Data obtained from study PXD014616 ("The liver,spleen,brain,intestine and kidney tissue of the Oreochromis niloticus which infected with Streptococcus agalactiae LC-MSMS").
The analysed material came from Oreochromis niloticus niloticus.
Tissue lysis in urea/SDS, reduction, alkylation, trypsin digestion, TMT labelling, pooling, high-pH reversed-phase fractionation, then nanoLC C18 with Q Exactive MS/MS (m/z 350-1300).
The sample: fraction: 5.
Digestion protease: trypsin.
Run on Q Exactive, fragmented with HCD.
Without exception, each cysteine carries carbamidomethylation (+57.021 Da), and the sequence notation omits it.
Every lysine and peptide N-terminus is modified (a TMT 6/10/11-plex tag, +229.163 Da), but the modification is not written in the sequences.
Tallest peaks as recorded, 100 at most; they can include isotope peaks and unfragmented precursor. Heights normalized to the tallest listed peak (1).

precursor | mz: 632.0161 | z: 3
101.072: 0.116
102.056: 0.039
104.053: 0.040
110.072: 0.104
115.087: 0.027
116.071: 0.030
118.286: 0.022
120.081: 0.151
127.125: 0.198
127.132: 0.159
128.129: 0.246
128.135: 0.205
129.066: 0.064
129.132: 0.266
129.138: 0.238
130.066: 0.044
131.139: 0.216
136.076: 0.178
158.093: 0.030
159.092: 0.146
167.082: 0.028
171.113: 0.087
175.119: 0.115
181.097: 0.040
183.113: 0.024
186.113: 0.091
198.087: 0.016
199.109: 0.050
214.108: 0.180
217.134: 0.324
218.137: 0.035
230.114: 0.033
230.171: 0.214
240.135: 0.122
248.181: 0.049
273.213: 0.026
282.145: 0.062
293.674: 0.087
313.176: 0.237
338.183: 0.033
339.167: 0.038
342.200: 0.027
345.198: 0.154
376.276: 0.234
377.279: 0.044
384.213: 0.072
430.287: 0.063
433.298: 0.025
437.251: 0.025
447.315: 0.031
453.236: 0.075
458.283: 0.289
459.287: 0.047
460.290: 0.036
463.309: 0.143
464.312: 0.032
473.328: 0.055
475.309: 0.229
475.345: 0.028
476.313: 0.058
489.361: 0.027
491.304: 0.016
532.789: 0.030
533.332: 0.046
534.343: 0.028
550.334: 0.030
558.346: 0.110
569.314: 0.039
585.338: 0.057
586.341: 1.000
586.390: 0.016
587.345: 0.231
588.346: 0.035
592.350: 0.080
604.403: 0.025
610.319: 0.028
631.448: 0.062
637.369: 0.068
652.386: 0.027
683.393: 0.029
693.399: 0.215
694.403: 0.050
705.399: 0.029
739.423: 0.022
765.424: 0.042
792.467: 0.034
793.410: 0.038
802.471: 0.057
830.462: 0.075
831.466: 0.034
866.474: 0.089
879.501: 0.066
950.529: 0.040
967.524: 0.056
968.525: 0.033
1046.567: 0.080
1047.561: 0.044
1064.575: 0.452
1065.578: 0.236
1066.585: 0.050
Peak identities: 175.119: y1+ +R, 338.183: y2+ +Y, 437.251: y3+ +V, 550.334: y4+ +L, 637.369: y5+ +S, 765.424: y6+ +Q, 866.474: y7+ +T, 967.524: y8+ +T, 1064.575: y9+ +P, 532.789: y9++, 345.198: b1+ +D, 458.283: b2+ +L, 586.341: b3+ +Q, 683.393: b4+ +P, 830.462: b5+ +F, 158.093: y1-NH3+, 1046.567: y9-H2O+, 569.314: b3-NH3+, 430.287: a2+, 558.346: a3+, 802.471: a5+, 171.113: int PT-CO, 181.097: int PT-H2O, 199.109: int PT, 230.114: int TQ, 101.072: imm(Q), 120.081: imm(F), 136.076: imm(Y), 230.171: whole tag, 127.125: reporter ion, 127.132: reporter ion, 128.129: reporter ion, 128.135: reporter ion, 129.132: reporter ion, 129.138: reporter ion, 131.139: reporter ion, 459.287: b2+ isotope, 587.345: b3+ isotope, 588.346: b3+ 2nd isotope, 831.466: b5+ isotope, 968.525: y8+ isotope, 1065.578: y9+ isotope, 1066.585: y9+ 2nd isotope
Call: DLQPFPTTQSLVYR - high, 99%
Modifications: only the fixed ones
Error: +3.5 ppm
Bond coverage: 13 of 13
Organism: Oreochromis niloticus
Order taken from the database: none